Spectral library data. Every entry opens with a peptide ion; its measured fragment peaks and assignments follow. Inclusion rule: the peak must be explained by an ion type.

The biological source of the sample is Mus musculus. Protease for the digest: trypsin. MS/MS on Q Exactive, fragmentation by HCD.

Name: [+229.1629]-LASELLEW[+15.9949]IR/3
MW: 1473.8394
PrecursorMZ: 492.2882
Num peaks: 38
102.055 186 imm E
112.087 32 imm R-17
157.109 19 y1-18
158.093 71 y1-17
175.119 480 y1
199.181 48 int(LL-28)
215.139 53 int(EL-28)
227.176 14 int(LL)
230.170 195 tag ion
243.134 54 int(EL)
271.177 70 y2-17
288.171 39 int(W[+15.9949]I-28)
288.203 126 y2
301.158 16 y4-18(2+)
314.114 41 int(EW[+15.9949]-18)
315.260 102 a1
316.165 34 int(W[+15.9949]I)
332.124 21 int(EW[+15.9949])
343.254 248 b1
386.297 43 a2
414.292 290 b2
445.209 22 int(LEW[+15.9949])
472.267 657 y3-18
473.327 71 a3
483.313 157 b3-18
490.278 134 y3
501.324 287 b3
601.310 76 y4-18
602.371 225 a4
612.356 121 b4-18
619.320 266 y4
630.366 999 b4
715.456 55 a5
725.442 22 b5-18
732.404 129 y5
743.450 341 b5
845.488 24 y6
856.535 30 b6
Estimated confidence: 90%

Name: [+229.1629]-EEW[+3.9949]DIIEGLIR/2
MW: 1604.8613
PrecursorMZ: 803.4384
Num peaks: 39
112.087 64 imm R-17
157.108 32 y1-18
158.092 164 y1-17
175.119 707 y1
187.071 55 int(EG)
199.181 60 int(II-28)
227.175 41 int(II)
230.170 532 tag ion
243.134 60 int(IE)
271.176 212 y2-17
284.196 38 int(GLI)
288.203 66 y2
300.155 133 int(IEG)
331.218 281 a1
359.212 370 b1
384.260 33 y3-17
413.239 58 int(IIEG)
435.151 33 int(EW[+3.9949]D)
441.281 82 y4-17
458.308 694 y4
460.260 120 a2
488.255 256 b2
587.350 47 y5
678.328 112 b3
700.435 94 y6
775.344 42 b4-18
793.356 999 b4
794.931 41 prec-17(2+)
813.519 519 y7
878.442 45 a5
906.440 429 b5
928.546 85 y8
1019.525 186 b6
1101.594 120 y9-17
1118.619 100 y9
1148.566 76 b7
1205.589 160 b8
1247.665 90 y10
1318.671 42 b9
Estimated confidence: 90%

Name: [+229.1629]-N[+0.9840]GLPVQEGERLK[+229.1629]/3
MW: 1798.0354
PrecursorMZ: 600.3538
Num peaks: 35
101.072 37 imm Q
169.134 83 int(PV-28)
187.071 34 int(EG)
197.129 47 int(PV)
230.170 482 tag ion
258.108 38 int(QE)
268.166 25 int(GLP)
314.721 27 y3-17(2+)
323.235 101 y3(2+)
325.187 66 int(PVQ)
343.173 21 int(GER)
345.197 999 b1
376.276 261 y1
402.219 64 b2
416.266 263 y5(2+)
487.308 123 a3
489.360 158 y2
515.303 363 b3
594.352 36 y8(2+)
612.357 31 b4
628.435 46 y3-17
634.368 29 y9-17(2+)
642.878 293 y9(2+)
645.462 30 y3
655.848 39 b10(2+)
683.431 55 a5
711.424 82 b5
727.931 379 y11(2+)
831.524 36 y5
839.482 39 b6
943.543 41 y6-17
960.571 35 y6
968.524 32 b7
1088.628 30 y7
1284.752 66 y9
Estimated confidence: 99%

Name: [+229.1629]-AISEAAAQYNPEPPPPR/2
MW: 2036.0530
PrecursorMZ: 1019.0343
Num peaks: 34
158.093 25 y1-17
175.119 139 y1
195.113 65 int(PP)
230.170 761 tag ion
255.145 103 y2-17
272.171 76 y2
273.212 337 a1
301.207 759 b1
324.156 29 int(PEP)
352.199 190 y3-17
369.225 149 y3
386.296 152 a2
414.292 269 b2
449.252 98 y4-17
466.279 138 y4
473.329 34 a3
501.323 169 b3
546.302 153 y5-17
563.331 999 y5
602.372 107 a4
612.358 36 b4-18
630.367 304 b4
673.406 26 a5
701.405 290 b5
772.442 278 b6
789.424 83 y7
843.477 159 b7
903.467 32 y8
971.534 139 b8
1066.529 26 y9
1134.598 27 b9
1135.602 37 b9 iso1
1265.622 42 y11
1407.694 40 y13
Estimated confidence: 99%